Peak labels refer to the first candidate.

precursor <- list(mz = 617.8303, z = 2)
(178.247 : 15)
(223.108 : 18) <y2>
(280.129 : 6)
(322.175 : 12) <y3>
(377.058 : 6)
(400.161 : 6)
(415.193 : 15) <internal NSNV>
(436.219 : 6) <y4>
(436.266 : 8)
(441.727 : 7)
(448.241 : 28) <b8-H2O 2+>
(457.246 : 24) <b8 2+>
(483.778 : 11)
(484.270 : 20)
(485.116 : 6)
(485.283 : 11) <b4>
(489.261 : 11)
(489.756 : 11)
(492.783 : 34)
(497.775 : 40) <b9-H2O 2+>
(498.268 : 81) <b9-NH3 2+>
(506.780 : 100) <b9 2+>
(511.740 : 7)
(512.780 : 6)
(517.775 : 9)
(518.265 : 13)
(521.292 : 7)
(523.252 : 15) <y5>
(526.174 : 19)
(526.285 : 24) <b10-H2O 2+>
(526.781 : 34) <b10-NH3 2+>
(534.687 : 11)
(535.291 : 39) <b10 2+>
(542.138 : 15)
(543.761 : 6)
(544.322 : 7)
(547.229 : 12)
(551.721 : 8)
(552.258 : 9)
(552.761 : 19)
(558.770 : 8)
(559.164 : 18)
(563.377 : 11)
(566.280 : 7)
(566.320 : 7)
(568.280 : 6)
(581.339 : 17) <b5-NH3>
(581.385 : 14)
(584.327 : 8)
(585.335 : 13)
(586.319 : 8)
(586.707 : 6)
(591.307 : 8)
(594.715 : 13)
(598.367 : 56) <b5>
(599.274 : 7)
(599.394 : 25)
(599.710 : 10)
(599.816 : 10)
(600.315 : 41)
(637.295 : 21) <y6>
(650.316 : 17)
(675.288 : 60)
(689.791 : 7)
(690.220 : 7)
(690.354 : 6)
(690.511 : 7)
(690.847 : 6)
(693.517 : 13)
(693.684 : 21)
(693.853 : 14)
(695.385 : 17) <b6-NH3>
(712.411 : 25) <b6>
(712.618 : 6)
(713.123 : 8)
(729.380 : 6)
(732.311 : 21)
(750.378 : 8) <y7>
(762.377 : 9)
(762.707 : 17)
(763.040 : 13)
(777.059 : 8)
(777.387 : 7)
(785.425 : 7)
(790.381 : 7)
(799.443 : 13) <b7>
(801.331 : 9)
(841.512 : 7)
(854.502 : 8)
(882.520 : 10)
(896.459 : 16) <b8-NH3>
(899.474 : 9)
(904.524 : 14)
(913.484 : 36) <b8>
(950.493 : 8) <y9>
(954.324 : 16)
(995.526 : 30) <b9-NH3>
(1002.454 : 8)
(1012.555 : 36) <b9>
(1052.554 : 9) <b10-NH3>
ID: QRSLINSNVGF
Conf.: very high
Modifications: none; Elemental formula: C53H87N17O17; Theoretical neutral mass: 1233.6466 Da; Precursor error: -0.4 ppm; Cleavages seen: 8 of 10; Measured neutral mass: 1233.646 Da

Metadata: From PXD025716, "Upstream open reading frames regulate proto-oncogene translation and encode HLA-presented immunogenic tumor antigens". The material is from Homo sapiens. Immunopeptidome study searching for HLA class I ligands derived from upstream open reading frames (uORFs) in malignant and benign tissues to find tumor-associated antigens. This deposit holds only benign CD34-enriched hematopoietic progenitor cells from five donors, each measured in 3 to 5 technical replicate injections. Experimental condition: material: CD34-enriched hematopoietic progenitor cells from mobilized blood; clinical group: benign (no hematological malignancy); extract: HLA class I peptides (W6/32 immunoaffinity); method: nano-LC-MS/MS, Orbitrap Fusion Lumos, CID, positive. The peptides were analyzed without enzymatic digestion. How were the ions fragmented? By CID.